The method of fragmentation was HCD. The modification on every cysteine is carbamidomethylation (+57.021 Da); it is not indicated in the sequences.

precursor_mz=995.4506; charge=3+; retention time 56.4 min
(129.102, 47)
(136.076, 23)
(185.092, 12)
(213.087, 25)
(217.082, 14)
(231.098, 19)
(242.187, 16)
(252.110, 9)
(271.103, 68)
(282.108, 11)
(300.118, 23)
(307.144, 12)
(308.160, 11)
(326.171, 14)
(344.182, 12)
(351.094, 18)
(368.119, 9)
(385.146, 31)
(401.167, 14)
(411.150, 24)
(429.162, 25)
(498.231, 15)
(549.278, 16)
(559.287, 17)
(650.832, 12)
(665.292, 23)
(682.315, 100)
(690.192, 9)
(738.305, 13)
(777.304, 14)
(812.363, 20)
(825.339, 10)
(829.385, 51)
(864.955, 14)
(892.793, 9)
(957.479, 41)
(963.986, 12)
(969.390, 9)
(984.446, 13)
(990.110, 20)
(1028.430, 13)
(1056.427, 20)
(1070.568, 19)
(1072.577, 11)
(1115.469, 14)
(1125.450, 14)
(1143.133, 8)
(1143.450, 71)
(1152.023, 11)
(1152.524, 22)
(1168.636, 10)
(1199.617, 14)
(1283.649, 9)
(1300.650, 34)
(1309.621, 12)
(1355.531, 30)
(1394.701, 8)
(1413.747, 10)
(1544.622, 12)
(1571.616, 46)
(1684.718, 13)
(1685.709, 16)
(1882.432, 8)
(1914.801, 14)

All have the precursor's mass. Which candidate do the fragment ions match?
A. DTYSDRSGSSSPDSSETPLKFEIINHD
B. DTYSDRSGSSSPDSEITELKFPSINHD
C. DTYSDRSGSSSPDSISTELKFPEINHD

B, which is DTYSDRSGSSSPDSEITELKFPSINHD. In terms of matched b and y ions, the counts are 10 for A, 22 for B and 10 for C.

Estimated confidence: 99%
Peaks accounted for:
136.076 → immonium Y
185.092 → int SP
213.087 → int PD
217.082 → b2+
231.098 → int TE
242.187 → int LK
252.110 → int NH
271.103 → y2+
282.108 → int SPD-H2O
300.118 → int SPD
326.171 → int EIT-H2O
344.182 → int EIT
368.119 → y3-NH3+
385.146 → y3+
429.162 → int PDSE
498.231 → y4+
549.278 → int PSINH
650.832 → y11++
665.292 → y6-NH3+
682.315 → y6+
738.305 → b6+
777.304 → b15-H2O++
812.363 → y7-NH3+
825.339 → b7+
829.385 → y7+
957.479 → y8+
969.390 → b9+
1028.430 → a10+
1056.427 → b10+
1070.568 → y9+
1125.450 → b11-H2O+
1143.450 → b11+
1152.023 → b21++
1152.524 → b21++ 13C
1199.617 → y10+
1283.649 → y11-NH3+
1300.650 → y11+
1355.531 → b13+
1413.747 → y12+
1571.616 → b15+
1684.718 → b16+
1685.709 → b16+ 13C
1914.801 → b18+